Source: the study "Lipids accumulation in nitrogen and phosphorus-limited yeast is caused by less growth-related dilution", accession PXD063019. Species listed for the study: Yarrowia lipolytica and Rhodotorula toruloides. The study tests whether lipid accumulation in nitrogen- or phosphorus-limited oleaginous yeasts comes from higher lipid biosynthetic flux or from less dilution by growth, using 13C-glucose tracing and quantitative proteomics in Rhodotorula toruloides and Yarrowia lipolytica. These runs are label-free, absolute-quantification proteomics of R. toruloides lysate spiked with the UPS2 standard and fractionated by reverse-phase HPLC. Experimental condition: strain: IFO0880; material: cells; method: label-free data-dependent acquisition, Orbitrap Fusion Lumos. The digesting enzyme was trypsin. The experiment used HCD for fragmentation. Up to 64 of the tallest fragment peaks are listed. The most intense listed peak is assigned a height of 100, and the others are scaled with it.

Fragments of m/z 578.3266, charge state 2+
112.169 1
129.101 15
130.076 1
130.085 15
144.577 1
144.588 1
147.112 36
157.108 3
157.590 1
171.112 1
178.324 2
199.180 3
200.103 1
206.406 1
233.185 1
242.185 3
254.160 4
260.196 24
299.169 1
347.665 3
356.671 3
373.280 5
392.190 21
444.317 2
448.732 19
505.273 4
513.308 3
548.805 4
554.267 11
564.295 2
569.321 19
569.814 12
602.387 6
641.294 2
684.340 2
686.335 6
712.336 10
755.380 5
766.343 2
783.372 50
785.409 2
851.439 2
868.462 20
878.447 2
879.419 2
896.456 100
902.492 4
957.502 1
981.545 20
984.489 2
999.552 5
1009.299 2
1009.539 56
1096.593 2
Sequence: RPGQDSAALIK, probability 0.99
Modified residues: none | Elemental formula: C49H86N16O16 | Bonds covered: 8 of 10 | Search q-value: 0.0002 | Neutral mass: 1154.639 Da | Order not fixed by the main ion series: G3-D5
Peak assignments: b(9) (896.456); b(10) (1009.539); b(8) (783.372); y(1) (147.112); y(2) (260.196); b(8)(2+) (392.190); a(9) (868.462); a(10) (981.545); parent-H2O(2+) (569.321); b(9)(2+) (448.732); y(1)-NH3 (130.085); y(1)-H2O (129.101); parent-NH3(2+) (569.814); b(5) (554.267); b(7) (712.336); y(6) (602.387); a(8) (755.380); y(3) (373.280); y(10) (999.552); b(10)(2+) (505.273); b(2) (254.160); y(9) (902.492); b(7)-H2O(2+) (347.665); b(7)(2+) (356.671); y(2)-H2O (242.185); y(4) (444.317); a(7) (684.340); b(9)-H2O (878.447); b(8)-NH3 (766.343); b(6) (641.294)